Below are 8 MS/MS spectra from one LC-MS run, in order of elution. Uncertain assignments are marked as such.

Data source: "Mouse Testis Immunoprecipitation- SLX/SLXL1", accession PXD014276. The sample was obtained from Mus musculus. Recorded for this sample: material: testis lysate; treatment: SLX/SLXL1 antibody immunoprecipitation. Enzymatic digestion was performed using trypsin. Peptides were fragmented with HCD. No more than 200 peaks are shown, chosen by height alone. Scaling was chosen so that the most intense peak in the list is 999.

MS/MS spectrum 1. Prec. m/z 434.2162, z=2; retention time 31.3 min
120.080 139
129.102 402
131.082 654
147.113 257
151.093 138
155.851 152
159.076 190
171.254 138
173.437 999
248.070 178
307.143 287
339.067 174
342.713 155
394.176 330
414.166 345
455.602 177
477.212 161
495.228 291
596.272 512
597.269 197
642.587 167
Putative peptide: SALTTSC(+57.02)K
Certainty: 99%
Interpreted peaks: 129.102 -> y1-18; 131.082 -> a2; 147.113 -> y1; 159.076 -> b2; 248.070 -> internal SC(+57.02); 307.143 -> y2; 394.176 -> y3; 477.212 -> y4-18; 495.228 -> y4; 596.272 -> y5

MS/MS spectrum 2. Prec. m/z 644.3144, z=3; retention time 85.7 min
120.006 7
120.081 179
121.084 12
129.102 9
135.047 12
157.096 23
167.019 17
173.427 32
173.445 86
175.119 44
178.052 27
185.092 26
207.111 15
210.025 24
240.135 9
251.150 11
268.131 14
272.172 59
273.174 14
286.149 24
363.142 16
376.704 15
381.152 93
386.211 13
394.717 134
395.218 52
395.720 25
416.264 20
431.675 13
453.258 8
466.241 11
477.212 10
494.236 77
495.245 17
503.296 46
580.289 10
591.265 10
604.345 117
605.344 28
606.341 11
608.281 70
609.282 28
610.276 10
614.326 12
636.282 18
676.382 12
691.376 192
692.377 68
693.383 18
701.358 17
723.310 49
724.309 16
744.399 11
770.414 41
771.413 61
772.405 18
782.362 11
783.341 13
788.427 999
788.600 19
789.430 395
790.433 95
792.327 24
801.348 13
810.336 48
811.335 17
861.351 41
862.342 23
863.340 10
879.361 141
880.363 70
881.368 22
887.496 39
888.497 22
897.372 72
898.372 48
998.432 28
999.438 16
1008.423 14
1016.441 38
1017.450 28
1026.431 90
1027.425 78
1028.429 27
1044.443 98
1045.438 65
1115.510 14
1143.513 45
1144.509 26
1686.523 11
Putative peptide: DQHLNN(+0.98)SSFVPSTSLQR
Certainty: 95%
Interpreted peaks: 120.081 -> imm(F); 121.084 -> imm(F) 13C; 157.096 -> internal PS-28; 175.119 -> y1; 185.092 -> internal PS; 251.150 -> internal HL; 286.149 -> y2-17; 363.142 -> b3-18; 381.152 -> b3; 394.717 -> y7(2+); 395.218 -> y7(2+) 13C; 395.720 -> y7(2+) 13C2; 416.264 -> y3; 466.241 -> a4; 477.212 -> b4-17; 494.236 -> b4; 503.296 -> y4; 580.289 -> a5; 604.345 -> y5; 605.344 -> y5 13C; 608.281 -> b5; 609.282 -> b5 13C; 691.376 -> y6; 692.377 -> y6 13C; 693.383 -> y6 13C2; 723.310 -> b6; 724.309 -> b6 13C; 770.414 -> y7-18; 788.427 -> y7; 789.430 -> y7 13C; 790.433 -> y7 13C2; 792.327 -> b7-18; 810.336 -> b7; 811.335 -> b7 13C; 879.361 -> b8-18; 880.363 -> b8-18 13C; 881.368 -> b8-18 13C2; 887.496 -> y8; 888.497 -> y8 13C; 897.372 -> b8; 898.372 -> b8 13C; 1016.441 -> a9; 1017.450 -> a9 13C; 1026.431 -> b9-18; 1027.425 -> b9-18 13C; 1028.429 -> b9-18 13C2; 1044.443 -> b9; 1045.438 -> b9 13C; 1115.510 -> a10; 1143.513 -> b10; 1144.509 -> b10 13C

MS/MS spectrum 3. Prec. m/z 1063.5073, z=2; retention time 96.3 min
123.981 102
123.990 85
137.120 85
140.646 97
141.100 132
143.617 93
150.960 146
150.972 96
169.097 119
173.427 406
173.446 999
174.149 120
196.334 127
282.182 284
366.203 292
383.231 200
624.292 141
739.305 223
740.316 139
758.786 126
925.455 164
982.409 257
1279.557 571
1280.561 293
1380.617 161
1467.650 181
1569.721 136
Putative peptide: YLPAITSTPTVNEN(+0.98)DSSTSK
Certainty: 85%
Other candidates: something else 15%
Interpreted peaks: 282.182 -> internal LPA; 383.231 -> internal PAIT; 624.292 -> y6; 739.305 -> y7; 925.455 -> y18(2+); 982.409 -> y9; 1279.557 -> y12; 1280.561 -> y12 13C; 1380.617 -> y13; 1467.650 -> y14

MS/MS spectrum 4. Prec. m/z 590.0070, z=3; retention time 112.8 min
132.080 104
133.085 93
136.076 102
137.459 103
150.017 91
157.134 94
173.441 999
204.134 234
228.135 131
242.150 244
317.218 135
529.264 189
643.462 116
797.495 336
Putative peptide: LQEASPGSVQQVLLIGK as its M+1 isotope
Certainty: 90%
Interpreted peaks: 204.134 -> y2; 242.150 -> b2; 317.218 -> y3; 529.264 -> b5

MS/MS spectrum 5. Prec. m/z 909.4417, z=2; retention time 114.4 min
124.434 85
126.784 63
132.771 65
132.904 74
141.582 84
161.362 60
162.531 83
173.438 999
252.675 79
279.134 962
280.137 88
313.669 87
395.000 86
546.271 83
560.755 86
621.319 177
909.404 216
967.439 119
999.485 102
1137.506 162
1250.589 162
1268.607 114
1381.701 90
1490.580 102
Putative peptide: VLENHGDMASTLIGTPY
Certainty: 90%
Interpreted peaks: 279.134 -> y2; 280.137 -> y2 13C; 967.439 -> b9; 1137.506 -> b11-18; 1250.589 -> b12-18; 1268.607 -> b12; 1381.701 -> b13

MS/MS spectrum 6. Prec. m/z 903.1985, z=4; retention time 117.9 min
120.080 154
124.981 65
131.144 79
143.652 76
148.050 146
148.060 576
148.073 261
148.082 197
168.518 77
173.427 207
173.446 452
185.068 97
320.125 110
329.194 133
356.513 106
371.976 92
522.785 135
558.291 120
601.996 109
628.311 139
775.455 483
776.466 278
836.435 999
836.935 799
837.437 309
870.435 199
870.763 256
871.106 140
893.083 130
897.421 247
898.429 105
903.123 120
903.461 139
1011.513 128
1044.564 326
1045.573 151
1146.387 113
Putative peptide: EETGFTEESTKNPIVFQPPSQAFPGDPVLHPGR as its M+1 isotope
Certainty: 60%
Other candidates: something else 40%
Interpreted peaks: 120.080 -> imm(F); 329.194 -> y3; 522.785 -> y10(2+); 628.311 -> internal PPSQAF; 775.455 -> y7; 776.466 -> y7 13C; 836.435 -> y16(2+); 836.935 -> y16(2+) 13C; 837.437 -> y16(2+) 13C2; 1044.564 -> y10; 1045.573 -> y10 13C

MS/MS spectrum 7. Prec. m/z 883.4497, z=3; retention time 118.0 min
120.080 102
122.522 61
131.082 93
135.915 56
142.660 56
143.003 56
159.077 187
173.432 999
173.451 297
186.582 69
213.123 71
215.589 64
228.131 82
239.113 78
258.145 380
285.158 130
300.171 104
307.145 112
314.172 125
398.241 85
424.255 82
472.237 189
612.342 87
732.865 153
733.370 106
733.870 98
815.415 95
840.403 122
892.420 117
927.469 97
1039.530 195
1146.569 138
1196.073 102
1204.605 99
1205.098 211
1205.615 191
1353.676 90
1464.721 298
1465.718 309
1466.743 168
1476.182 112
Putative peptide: SAVVDVGLN(+0.98)ISQPQSFLDKENVC(+57.02)K
Certainty: 80%
Other candidates: something else 20%
Interpreted peaks: 120.080 -> imm(F); 131.082 -> a2; 159.077 -> b2; 258.145 -> b3; 307.145 -> y2; 314.172 -> internal VVD; 472.237 -> b5; 732.865 -> y12(2+); 733.370 -> y12(2+) 13C; 733.870 -> y12(2+) 13C2; 840.403 -> y14(2+); 892.420 -> y7; 1039.530 -> y18(2+); 1146.569 -> y20(2+); 1196.073 -> y21(2+); 1464.721 -> y12; 1465.718 -> y12 13C

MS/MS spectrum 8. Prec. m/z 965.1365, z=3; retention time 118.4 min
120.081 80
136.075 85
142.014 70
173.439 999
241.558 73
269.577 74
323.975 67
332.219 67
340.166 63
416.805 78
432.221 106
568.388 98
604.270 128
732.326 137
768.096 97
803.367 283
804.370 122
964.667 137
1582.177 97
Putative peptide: SPPKEVLGNYEILYDEELAQGDGAER as its M+1 isotope
Certainty: 60%
Other candidates: something else 40%
Interpreted peaks: 136.075 -> imm(Y); 432.221 -> y4; 604.270 -> y6; 732.326 -> y7; 803.367 -> y8; 804.370 -> y8 13C